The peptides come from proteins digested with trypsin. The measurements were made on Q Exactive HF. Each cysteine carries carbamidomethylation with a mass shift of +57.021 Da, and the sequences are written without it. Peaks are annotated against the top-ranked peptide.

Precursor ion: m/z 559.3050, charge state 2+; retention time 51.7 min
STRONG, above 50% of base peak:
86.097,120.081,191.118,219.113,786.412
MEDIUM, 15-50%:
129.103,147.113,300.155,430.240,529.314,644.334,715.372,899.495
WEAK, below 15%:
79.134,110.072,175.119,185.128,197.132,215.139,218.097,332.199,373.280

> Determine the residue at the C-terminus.
It is arginine (R).

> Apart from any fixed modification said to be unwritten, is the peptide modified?
No, none to report.

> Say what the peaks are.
[(86.097, "immonium L/I"), (219.113, "b2"), (191.118, "a2"), (786.412, "y8"), (120.081, "immonium F"), (715.372, "y7"), (529.314, "y5"), (430.240, "y4"), (899.495, "y9"), (644.334, "y6"), (332.199, "b3"), (175.119, "y1"), (185.128, "int(LA)")]

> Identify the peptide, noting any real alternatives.
AFLAADVPGTR
Certainty: very strong

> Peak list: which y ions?
y1, y4, y5, y6, y7, y8 and y9.